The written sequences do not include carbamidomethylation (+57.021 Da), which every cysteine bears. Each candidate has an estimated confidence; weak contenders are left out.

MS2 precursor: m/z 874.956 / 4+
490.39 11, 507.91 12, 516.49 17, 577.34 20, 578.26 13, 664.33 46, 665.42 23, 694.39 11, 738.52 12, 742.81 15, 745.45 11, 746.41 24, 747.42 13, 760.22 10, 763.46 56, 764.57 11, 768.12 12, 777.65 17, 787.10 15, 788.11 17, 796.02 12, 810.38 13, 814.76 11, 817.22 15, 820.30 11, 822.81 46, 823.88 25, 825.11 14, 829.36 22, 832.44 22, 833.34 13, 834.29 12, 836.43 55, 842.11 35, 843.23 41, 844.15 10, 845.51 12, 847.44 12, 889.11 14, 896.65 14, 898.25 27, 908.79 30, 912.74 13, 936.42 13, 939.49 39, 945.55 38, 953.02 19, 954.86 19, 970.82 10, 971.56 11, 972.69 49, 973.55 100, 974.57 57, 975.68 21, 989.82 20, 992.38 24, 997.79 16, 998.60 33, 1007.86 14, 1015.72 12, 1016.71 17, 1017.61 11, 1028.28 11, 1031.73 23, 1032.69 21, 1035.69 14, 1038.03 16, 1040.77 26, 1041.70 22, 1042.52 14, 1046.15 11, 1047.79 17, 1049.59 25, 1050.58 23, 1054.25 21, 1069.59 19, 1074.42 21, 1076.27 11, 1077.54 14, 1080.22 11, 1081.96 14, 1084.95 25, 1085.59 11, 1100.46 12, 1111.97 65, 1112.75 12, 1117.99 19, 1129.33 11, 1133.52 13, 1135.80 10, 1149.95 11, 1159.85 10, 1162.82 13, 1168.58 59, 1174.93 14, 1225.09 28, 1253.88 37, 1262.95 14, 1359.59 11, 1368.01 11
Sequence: KGPLYSVEVPEESSSLLQYDLIGQTVSSETIK
Probability correct: 99%
Modifications: none; Elemental formula: C155H250N36O55; Share of listed intensity explained: 32%; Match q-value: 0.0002; Neutral mass: 3495.795 Da
Labelled peaks:
y4 490.39
y5 +S 577.34
y6 +S 664.33
y7 +V 763.46
y10 +GQT 1049.59
y16 2+ 898.25
y23 2+ 1262.95
b7 745.45
b9 +EV 973.55
b17 2+ 908.79
b18 2+ +Q 972.69
b19 2+ +Y 1054.25
b20 2+ +D 1111.97
b21 2+ +L 1168.58
y7-NH3 746.41
y8-NH3 847.44
y6 13C 665.42
y7-NH3 13C 747.42
y7 13C 764.57
b9 13C 974.57

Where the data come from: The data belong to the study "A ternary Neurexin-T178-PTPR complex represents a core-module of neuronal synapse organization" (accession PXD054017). The study covers Mus musculus and Rattus norvegicus. The protease here was trypsin. Fragment m/z values are accurate only to about 0.5.